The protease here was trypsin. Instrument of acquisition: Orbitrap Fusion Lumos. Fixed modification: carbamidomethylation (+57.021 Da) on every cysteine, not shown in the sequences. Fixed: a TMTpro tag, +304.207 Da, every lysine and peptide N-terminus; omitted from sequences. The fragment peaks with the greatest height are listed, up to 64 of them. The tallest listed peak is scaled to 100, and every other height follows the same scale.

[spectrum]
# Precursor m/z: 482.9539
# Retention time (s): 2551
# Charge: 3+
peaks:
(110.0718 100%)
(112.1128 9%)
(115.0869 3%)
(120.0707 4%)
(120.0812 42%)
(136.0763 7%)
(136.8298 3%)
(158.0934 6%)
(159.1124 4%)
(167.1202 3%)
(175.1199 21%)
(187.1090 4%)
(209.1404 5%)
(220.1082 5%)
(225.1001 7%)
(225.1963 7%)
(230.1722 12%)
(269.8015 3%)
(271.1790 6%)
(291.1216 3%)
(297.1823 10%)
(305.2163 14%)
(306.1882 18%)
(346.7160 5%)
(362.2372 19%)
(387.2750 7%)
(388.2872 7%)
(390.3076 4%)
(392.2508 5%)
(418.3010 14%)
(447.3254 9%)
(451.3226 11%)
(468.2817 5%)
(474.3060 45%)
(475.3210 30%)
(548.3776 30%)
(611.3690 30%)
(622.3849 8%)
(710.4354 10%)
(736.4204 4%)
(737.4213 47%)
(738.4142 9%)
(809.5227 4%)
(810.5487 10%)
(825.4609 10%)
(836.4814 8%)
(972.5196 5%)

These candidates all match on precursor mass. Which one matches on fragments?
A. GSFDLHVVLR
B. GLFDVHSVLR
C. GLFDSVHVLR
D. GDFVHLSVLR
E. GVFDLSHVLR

The peptide is GLFDVHSVLR (B). For the b and y ions, the match counts are 3 for A, 13 for B, 9 for C, 4 for D and 6 for E.

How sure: secure
Ions assigned: 110.0718 immonium H, 737.4213 b4, 474.3060 y4, 120.0812 immonium F, 475.3210 b2, 611.3690 y5, 175.1199 y1, 362.2372 b1, 306.1882 y5++, 305.2163 tag ion, 825.4609 y7, 297.1823 y5-H2O++, 710.4354 y6, 447.3254 a2, 622.3849 b3, 836.4814 b5, 387.2750 y3, 225.1001 internal HS, 271.1790 y2-NH3, 158.0934 y1-NH3, 346.7160 y6-H2O++, 972.5196 y8, 187.1090 internal SV, 159.1124 internal SV-CO